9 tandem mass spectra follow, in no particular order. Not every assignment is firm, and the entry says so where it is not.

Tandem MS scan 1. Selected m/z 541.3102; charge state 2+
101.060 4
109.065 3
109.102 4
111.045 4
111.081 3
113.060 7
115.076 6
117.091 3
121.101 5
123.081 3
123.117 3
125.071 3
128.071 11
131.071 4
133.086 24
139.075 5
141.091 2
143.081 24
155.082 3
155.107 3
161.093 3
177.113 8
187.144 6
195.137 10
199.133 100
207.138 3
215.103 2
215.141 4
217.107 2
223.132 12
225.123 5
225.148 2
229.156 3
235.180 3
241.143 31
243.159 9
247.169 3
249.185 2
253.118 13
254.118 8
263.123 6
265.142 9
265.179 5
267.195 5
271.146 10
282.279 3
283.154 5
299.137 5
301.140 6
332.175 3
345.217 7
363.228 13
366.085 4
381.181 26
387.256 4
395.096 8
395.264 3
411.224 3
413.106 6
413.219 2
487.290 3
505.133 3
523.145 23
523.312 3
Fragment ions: nothing assigned
Leading candidate: no reliable match

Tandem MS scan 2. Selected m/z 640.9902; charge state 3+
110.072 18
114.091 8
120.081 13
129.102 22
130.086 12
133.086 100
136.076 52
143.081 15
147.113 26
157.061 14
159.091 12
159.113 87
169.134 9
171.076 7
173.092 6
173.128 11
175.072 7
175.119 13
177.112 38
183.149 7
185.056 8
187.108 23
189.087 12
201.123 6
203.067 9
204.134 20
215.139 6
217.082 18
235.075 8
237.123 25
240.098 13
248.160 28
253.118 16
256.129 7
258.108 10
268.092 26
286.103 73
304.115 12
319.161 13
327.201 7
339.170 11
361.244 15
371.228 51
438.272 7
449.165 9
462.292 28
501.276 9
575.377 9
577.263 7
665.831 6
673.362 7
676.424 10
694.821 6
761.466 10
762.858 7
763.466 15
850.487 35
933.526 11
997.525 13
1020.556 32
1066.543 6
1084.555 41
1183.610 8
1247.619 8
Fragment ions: nothing assigned
Leading candidate: no reliable match

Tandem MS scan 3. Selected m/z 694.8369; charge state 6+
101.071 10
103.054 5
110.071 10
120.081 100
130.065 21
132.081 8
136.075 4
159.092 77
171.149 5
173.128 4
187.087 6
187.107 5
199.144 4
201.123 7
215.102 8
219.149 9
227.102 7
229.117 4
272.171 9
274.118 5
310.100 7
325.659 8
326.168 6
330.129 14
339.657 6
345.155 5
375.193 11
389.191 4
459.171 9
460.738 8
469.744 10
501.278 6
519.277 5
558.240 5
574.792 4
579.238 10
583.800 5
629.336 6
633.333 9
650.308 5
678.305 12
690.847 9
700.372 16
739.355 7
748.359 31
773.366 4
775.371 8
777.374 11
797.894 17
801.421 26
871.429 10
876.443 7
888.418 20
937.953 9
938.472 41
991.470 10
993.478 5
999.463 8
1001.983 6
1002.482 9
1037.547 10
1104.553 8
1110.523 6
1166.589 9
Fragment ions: nothing assigned
Leading candidate: unidentified

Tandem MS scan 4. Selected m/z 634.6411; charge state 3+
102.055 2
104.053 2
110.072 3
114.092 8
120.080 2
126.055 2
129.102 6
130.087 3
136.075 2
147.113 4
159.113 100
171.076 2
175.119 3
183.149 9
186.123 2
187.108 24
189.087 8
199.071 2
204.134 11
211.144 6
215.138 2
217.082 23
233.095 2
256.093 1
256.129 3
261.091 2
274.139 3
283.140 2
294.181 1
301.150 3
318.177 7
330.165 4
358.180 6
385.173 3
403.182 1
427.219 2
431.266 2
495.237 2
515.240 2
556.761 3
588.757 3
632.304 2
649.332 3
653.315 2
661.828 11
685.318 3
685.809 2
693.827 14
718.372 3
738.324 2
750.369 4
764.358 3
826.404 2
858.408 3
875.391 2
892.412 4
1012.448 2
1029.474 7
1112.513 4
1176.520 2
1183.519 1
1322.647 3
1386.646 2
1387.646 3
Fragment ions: nothing assigned
Leading candidate: unknown

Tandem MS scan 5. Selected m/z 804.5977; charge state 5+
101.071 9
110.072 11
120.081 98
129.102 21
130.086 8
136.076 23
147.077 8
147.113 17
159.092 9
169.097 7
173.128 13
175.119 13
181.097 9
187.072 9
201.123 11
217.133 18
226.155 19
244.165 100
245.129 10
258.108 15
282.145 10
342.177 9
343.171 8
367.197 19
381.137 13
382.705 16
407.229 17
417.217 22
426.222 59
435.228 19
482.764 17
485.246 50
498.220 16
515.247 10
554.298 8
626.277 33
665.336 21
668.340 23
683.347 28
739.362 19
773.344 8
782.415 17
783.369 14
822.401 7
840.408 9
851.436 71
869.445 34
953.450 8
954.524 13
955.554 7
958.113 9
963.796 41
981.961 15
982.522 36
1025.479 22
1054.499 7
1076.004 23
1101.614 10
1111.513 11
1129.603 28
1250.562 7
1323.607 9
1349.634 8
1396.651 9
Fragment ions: nothing assigned
Leading candidate: unidentified

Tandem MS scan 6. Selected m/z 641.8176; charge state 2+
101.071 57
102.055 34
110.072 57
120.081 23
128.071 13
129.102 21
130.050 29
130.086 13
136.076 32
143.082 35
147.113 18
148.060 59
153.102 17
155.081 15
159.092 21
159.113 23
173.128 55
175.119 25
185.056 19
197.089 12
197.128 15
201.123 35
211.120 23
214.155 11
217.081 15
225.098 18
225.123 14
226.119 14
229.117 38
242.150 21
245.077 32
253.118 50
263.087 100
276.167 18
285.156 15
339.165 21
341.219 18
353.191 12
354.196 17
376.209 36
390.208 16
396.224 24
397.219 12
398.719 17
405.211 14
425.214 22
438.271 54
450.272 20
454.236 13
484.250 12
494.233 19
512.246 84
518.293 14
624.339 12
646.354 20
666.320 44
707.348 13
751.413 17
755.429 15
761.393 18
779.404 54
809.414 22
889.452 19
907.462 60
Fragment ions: nothing assigned
Leading candidate: none found

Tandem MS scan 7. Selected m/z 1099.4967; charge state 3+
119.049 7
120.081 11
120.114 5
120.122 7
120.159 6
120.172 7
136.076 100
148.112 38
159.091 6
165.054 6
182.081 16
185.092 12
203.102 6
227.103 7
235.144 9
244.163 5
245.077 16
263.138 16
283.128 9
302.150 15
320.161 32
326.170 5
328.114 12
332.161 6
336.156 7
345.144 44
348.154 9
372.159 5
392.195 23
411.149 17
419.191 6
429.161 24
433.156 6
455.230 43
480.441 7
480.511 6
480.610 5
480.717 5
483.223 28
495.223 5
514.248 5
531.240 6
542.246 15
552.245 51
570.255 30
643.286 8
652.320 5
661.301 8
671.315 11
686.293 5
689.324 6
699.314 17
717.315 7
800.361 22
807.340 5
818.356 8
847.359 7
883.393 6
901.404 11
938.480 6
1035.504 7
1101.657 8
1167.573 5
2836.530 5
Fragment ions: nothing assigned
Leading candidate: none found

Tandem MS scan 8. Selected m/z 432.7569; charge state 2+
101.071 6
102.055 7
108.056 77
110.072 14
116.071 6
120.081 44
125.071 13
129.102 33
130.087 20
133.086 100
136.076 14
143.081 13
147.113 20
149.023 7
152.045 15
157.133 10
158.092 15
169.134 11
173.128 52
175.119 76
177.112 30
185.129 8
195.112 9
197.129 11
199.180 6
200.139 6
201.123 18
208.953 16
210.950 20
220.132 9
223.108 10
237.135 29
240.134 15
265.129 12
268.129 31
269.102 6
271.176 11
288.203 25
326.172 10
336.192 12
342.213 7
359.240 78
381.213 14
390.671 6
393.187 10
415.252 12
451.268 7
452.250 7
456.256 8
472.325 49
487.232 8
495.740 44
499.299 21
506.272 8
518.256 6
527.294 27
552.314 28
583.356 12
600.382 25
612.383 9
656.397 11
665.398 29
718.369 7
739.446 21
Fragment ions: [(110.072, "imm H"), (158.092, "y1-NH3"), (175.119, "y1"), (237.135, "b2"), (271.176, "y2-NH3"), (288.203, "y2"), (342.213, "y3-NH3"), (359.240, "y3"), (506.272, "b5")]
Leading candidate: HVPATALR, tentative

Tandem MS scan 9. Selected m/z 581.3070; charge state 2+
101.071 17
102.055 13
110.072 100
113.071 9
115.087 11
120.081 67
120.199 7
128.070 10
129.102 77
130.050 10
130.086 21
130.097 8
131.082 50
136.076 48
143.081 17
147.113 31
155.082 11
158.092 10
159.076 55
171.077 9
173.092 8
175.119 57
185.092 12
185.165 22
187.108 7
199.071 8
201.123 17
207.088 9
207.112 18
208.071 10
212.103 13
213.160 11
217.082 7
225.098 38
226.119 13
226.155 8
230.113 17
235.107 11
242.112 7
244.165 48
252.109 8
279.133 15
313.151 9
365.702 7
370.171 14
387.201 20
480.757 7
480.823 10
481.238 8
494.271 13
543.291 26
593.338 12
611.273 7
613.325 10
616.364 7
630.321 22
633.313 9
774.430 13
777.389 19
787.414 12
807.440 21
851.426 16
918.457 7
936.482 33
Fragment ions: [(129.102, "y1-H2O"), (130.086, "y1-NH3"), (131.082, "a2"), (147.113, "y1"), (159.076, "b2"), (212.103, "b3-H2O"), (226.155, "y2-H2O"), (230.113, "b3"), (244.165, "y2"), (370.171, "b5-H2O"), (616.364, "y6"), (774.430, "y8"), (918.457, "b11")]
Leading candidate: SAAGTSATASIPK, fairly confident
Modifications: none; Order not shown by the fragments: S1-A2, G4-T5, S6-A7, T8-I11

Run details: The material is from Drosophila melanogaster. Protease for the digest: trypsin. The spectra come from Q Exactive, and fragmentation was by HCD.